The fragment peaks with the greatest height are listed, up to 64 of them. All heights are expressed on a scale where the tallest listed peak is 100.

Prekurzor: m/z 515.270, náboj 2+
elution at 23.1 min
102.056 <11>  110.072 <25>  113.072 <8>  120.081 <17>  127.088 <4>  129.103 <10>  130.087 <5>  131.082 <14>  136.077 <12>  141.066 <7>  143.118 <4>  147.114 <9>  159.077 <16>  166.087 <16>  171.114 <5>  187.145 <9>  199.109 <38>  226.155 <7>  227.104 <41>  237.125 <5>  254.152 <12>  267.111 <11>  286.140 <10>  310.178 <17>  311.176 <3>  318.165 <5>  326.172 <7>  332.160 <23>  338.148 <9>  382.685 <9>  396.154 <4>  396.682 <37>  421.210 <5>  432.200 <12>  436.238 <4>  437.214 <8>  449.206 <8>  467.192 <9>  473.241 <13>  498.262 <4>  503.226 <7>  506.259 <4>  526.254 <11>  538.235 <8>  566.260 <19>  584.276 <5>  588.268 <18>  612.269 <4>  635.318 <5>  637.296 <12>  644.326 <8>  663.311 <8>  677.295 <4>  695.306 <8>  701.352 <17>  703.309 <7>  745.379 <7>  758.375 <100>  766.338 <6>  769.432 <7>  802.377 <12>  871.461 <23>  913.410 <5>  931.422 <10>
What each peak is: {"y1 +K": 147.11, "y2 +Y": 310.18, "y3 +Y": 473.24, "y4 +D": 588.27, "y5 +I": 701.35, "y6 +G": 758.38, "y7 +I": 871.46, "y7^2": 436.24, "b2 +GT": 159.08, "y1-H2O": 129.10, "y1-NH3": 130.09, "b2-H2O": 141.07, "b3-H2O": 254.15, "b4-H2O": 311.18, "a2": 131.08, "p-H2O^2": 506.26, "GID internal": 286.14, "GIDY internal": 449.21, "Y immonium": 136.08}
First choice: GTIGIDYYK
Reliability: 0.99
Alternative assignments: none
PTMs: none
Theoretical neutral mass: 1028.5179 Da
Explained intensity: 38%
Bond coverage: 7 of 8
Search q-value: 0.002
Protein: Putative ABC transport system substrate-binding protein (SAMN02745219_02680, A0A1M6JRJ3)
Measured neutral mass: 1028.525 Da

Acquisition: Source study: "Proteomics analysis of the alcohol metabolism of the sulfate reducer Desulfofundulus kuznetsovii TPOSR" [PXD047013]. The sample originates from Desulfofundulus sp. TPOSR. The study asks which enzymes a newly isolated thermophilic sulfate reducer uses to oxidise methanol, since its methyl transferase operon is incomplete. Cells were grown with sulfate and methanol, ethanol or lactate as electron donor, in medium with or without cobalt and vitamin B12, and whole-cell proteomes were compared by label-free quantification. Conditions of this sample: strain: TPOSR (DSM 110707); genome: GCF_011393055.1; material: cells; treatment: methanol (20 mM) as electron donor; time: mid-exponential phase. The digest was prepared with trypsin. The peptide ions were fragmented by HCD; the mass spectrometer was Orbitrap Exploris 480.